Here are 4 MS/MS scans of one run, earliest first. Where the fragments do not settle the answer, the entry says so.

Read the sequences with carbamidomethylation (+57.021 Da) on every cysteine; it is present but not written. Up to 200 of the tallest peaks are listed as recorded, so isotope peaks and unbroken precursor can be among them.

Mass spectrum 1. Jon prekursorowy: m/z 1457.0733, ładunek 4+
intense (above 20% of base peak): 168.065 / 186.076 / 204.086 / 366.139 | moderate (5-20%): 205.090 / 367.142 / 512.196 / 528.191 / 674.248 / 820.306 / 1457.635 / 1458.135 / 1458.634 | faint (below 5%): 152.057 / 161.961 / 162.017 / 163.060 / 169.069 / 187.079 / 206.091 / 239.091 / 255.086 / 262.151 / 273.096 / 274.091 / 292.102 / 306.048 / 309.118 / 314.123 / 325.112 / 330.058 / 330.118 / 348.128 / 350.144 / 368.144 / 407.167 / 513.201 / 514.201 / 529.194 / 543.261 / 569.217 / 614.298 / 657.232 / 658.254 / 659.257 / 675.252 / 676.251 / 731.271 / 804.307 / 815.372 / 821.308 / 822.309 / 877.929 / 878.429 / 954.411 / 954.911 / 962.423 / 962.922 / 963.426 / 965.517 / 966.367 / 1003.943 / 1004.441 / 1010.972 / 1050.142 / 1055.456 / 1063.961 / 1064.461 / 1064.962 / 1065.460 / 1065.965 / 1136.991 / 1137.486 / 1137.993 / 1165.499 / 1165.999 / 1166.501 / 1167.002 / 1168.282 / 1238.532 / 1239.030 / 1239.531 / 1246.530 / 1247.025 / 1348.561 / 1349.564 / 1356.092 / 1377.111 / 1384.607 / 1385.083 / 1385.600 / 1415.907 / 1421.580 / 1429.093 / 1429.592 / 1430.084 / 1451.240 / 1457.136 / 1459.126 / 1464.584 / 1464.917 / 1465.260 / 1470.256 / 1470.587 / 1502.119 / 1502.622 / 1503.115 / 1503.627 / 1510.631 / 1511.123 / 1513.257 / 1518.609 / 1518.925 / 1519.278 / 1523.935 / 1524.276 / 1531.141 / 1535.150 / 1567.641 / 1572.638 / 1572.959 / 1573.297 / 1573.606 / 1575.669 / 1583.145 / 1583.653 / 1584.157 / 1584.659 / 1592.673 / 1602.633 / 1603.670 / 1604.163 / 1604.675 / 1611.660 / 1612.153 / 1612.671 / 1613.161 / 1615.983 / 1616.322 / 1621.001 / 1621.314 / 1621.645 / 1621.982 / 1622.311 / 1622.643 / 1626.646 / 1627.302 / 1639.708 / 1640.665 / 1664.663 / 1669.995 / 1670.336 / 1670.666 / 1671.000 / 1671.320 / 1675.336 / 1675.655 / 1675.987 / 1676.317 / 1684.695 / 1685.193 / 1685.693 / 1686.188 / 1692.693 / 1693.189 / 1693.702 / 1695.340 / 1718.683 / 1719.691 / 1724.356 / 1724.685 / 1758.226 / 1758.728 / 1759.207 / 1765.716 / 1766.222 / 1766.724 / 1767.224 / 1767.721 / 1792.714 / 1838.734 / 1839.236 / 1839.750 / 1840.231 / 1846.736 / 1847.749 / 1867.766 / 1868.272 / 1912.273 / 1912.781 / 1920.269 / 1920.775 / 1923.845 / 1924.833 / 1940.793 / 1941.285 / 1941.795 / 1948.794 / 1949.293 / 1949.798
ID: unidentified

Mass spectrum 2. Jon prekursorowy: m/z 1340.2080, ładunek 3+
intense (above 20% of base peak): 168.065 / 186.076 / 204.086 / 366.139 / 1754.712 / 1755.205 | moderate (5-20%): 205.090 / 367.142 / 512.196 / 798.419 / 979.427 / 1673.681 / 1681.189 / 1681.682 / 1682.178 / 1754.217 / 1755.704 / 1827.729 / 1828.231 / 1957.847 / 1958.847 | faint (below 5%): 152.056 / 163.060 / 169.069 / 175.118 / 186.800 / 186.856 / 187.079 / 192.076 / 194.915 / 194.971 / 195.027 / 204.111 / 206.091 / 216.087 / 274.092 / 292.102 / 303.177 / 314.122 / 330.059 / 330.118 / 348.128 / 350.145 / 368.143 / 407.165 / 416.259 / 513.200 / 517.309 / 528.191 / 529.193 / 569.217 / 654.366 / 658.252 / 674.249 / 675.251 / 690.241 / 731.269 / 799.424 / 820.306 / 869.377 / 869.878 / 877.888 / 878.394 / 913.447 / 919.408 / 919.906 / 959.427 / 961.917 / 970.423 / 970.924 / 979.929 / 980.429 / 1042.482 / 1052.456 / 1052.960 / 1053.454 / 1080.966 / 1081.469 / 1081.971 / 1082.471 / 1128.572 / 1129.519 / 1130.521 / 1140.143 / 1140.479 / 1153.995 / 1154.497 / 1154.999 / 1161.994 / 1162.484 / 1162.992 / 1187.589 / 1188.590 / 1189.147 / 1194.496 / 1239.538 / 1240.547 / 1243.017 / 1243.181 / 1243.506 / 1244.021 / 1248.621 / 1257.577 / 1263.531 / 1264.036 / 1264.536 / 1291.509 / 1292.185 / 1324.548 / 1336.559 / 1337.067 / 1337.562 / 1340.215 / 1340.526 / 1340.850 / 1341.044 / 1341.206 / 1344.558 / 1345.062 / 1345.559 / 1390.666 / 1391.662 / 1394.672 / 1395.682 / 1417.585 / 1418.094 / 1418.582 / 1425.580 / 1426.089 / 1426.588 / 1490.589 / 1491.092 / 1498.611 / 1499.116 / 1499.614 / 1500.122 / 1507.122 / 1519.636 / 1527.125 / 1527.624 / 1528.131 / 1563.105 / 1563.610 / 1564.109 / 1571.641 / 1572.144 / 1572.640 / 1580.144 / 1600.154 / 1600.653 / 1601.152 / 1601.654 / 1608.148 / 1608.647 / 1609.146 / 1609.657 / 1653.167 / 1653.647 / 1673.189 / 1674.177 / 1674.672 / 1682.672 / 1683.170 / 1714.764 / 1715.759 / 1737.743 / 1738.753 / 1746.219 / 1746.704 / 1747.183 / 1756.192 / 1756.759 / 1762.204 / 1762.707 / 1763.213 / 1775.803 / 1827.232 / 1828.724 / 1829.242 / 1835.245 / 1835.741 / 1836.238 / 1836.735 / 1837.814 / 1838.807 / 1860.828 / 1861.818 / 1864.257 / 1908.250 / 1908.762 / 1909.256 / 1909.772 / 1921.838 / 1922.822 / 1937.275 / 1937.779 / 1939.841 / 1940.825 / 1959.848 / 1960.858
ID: GYYNQSEDGSHTLQR with an N-glycan of about 2264 Da, composition not settled, high, 90%
Fragment annotation:
| m/z | ion |
|---|---|
| 168.07 | HexNAc-2H2O |
| 169.07 | HexNAc-2H2O M+1 |
| 175.12 | y1 |
| 186.08 | HexNAc-H2O |
| 187.08 | HexNAc-H2O M+1 |
| 204.09 | HexNAc |
| 205.09 | HexNAc M+1 |
| 206.09 | HexNAc M+2 |
| 366.14 | HexHexNAc |
| 367.14 | HexHexNAc M+1 |
| 368.14 | HexHexNAc M+2 |
| 512.20 | HexHexNAcFuc |
| 513.20 | HexHexNAcFuc M+1 |
| 528.19 | Hex2HexNAc |
| 529.19 | Hex2HexNAc M+1 |
| 798.42 | y7 |
| 799.42 | y7 M+1 |
| 877.89 | Y0(2+) |
| 878.39 | Y0(2+) M+1 |
| 913.45 | y8 |
| 979.43 | Y1(2+) |
| 979.93 | Y1(2+) M+1 |
| 980.43 | Y1(2+) M+2 |
| 1052.46 | Y1+Fuc(2+) |
| 1052.96 | Y1+Fuc(2+) M+1 |
| 1053.45 | Y1+Fuc(2+) M+2 |
| 1080.97 | Y2(2+) |
| 1081.47 | Y2(2+) M+1 |
| 1081.97 | Y2(2+) M+2 |
| 1082.47 | Y2(2+) M+3 |
| 1129.52 | y10 |
| 1130.52 | y10 M+1 |
| 1154.00 | Y2+Fuc(2+) |
| 1154.50 | Y2+Fuc(2+) M+1 |
| 1155.00 | Y2+Fuc(2+) M+2 |
| 1161.99 | Y3(2+) |
| 1340.22 | precursor(3+) |
| 1957.85 | Y1 |
| 1958.85 | Y1 M+1 |
| 1959.85 | Y1 M+2 |
| 1960.86 | Y1 M+3 |

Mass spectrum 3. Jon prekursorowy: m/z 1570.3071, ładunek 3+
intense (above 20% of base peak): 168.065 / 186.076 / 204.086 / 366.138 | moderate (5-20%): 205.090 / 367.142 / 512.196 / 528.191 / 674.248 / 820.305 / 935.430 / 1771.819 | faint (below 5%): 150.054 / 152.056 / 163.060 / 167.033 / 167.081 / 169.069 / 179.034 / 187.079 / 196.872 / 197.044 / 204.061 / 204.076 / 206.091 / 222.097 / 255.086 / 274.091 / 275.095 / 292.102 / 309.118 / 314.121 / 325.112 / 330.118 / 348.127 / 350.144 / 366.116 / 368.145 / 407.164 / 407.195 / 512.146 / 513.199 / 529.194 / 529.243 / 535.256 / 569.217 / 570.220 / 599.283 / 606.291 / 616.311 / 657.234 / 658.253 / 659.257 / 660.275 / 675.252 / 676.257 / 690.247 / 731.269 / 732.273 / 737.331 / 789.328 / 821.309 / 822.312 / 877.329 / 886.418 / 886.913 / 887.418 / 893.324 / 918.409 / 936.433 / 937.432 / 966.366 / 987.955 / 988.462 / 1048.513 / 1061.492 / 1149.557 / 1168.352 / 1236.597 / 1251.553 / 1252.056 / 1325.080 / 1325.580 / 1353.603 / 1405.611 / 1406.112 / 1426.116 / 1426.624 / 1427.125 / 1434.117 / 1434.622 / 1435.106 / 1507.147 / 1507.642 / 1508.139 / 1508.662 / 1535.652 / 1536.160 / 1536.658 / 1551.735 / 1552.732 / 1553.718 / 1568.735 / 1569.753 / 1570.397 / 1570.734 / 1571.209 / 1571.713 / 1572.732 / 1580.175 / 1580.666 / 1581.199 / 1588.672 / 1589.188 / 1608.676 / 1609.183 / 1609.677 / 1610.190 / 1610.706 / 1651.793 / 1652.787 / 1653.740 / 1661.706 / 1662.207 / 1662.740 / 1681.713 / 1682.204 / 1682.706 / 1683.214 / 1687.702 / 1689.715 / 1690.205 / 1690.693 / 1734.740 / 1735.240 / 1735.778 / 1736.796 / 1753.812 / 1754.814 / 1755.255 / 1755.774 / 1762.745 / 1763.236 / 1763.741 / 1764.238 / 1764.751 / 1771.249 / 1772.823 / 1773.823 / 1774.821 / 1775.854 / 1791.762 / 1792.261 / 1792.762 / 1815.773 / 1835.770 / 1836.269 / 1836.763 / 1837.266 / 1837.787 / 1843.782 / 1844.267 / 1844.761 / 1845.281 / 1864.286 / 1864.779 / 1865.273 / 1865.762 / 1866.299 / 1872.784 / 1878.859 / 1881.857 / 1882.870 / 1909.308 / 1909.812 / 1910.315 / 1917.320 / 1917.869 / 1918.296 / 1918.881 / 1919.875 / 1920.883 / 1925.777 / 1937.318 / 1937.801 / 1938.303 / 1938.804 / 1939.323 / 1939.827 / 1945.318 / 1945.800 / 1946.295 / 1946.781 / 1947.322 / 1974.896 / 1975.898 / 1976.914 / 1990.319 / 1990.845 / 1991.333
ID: no peptide assigned

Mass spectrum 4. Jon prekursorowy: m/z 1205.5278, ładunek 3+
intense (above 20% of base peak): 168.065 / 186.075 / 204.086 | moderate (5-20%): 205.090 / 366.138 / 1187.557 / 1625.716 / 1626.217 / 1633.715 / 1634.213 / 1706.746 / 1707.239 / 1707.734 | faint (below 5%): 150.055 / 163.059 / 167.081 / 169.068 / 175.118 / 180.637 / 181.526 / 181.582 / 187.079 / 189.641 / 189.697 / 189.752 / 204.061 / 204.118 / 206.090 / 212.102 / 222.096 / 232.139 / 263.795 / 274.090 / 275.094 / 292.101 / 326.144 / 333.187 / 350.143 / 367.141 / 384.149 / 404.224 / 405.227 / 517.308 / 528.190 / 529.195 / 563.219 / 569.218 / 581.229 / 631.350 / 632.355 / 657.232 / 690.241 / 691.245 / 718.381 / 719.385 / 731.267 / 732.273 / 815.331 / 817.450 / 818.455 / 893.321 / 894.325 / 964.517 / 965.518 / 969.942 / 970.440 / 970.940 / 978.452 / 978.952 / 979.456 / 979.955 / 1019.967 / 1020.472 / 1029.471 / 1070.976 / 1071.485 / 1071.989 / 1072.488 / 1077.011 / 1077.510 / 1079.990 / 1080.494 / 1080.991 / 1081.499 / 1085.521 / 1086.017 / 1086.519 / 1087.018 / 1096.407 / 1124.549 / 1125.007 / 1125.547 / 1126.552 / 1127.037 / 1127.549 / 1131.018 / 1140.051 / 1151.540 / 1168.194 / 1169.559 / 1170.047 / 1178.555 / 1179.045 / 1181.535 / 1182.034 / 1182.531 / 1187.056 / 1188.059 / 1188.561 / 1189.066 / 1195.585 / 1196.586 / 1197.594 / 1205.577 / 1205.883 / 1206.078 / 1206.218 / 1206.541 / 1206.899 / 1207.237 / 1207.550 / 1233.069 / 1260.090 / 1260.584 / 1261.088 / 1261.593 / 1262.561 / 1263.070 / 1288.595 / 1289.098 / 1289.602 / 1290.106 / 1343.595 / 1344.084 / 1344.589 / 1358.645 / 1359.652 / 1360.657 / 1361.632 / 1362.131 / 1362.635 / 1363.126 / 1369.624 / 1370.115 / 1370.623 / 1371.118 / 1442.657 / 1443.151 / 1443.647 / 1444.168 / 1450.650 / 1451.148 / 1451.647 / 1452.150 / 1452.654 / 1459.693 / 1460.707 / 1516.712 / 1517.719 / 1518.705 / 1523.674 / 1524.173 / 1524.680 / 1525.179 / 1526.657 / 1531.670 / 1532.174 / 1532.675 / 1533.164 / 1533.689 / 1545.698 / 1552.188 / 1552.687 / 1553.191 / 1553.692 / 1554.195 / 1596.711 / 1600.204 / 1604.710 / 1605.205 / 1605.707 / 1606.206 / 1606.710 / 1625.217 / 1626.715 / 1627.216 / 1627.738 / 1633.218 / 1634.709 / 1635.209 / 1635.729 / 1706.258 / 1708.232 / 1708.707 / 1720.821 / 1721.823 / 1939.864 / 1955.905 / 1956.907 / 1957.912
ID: ITPNNN(HexNAc4Hex3Fuc1)GTYACFVSNLATGR, high, 90%
Modified residues: an N-glycan of composition HexNAc4Hex3Fuc1 on N6 | Precursor error: +0.1 ppm
Fragment annotation:
| m/z | ion |
|---|---|
| 168.07 | HexNAc-2H2O |
| 169.07 | HexNAc-2H2O M+1 |
| 186.08 | HexNAc-H2O |
| 187.08 | HexNAc-H2O M+1 |
| 204.09 | HexNAc |
| 205.09 | HexNAc M+1 |
| 212.10 | internal PN |
| 232.14 | y2 |
| 326.14 | internal PNN |
| 333.19 | y3 |
| 366.14 | HexHexNAc |
| 367.14 | HexHexNAc M+1 |
| 404.22 | y4 |
| 405.23 | y4 M+1 |
| 528.19 | Hex2HexNAc |
| 529.20 | Hex2HexNAc M+1 |
| 631.35 | y6 |
| 632.36 | y6 M+1 |
| 718.38 | y7 |
| 719.39 | y7 M+1 |
| 817.45 | y8 |
| 818.46 | y8 M+1 |
| 964.52 | y9 |
| 965.52 | y9 M+1 |
| 969.94 | y18-NH3(2+) |
| 970.44 | y18-NH3(2+) M+1 |
| 970.94 | y18-NH3(2+) M+2 |
| 978.45 | y18(2+) |
| 978.95 | y18(2+) M+1 |
| 979.46 | y18(2+) M+2 |
| 979.96 | y18(2+) M+3 |
| 1085.52 | Y0(2+) |
| 1086.02 | Y0(2+) M+1 |
| 1086.52 | Y0(2+) M+2 |
| 1087.02 | Y0(2+) M+3 |
| 1124.55 | y10 |
| 1125.55 | y10 M+1 |
| 1126.55 | y10 M+2 |
| 1127.55 | y10 M+3 |
| 1187.06 | Y1(2+) |
| 1187.56 | Y1(2+) M+1 |
| 1188.06 | Y1(2+) M+2 |
| 1188.56 | Y1(2+) M+3 |
| 1195.59 | y11 |
| 1196.59 | y11 M+1 |
| 1197.59 | y11 M+2 |
| 1260.09 | Y1+Fuc(2+) |
| 1260.58 | Y1+Fuc(2+) M+1 |
| 1261.09 | Y1+Fuc(2+) M+2 |
| 1261.59 | Y1+Fuc(2+) M+3 |
| 1288.60 | Y2(2+) |
| 1289.10 | Y2(2+) M+1 |
| 1289.60 | Y2(2+) M+2 |
| 1290.11 | Y2(2+) M+3 |
| 1358.65 | y12 |
| 1359.65 | y12 M+1 |
| 1360.66 | y12 M+2 |
| 1369.62 | Y3(2+) |
| 1370.12 | Y3(2+) M+1 |
| 1370.62 | Y3(2+) M+2 |
| 1371.12 | Y3(2+) M+3 |
| 1450.65 | Y4(2+) |
| 1451.15 | Y4(2+) M+1 |
| 1451.65 | Y4(2+) M+2 |
| 1452.15 | Y4(2+) M+3 |
| 1516.71 | y14 |
| 1517.72 | y14 M+1 |
| 1531.67 | Y5(2+) |
| 1532.17 | Y5(2+) M+1 |
| 1532.68 | Y5(2+) M+2 |
| 1533.16 | Y5(2+) M+3 |

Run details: The proteins were cleaved with trypsin. Fragmented using HCD.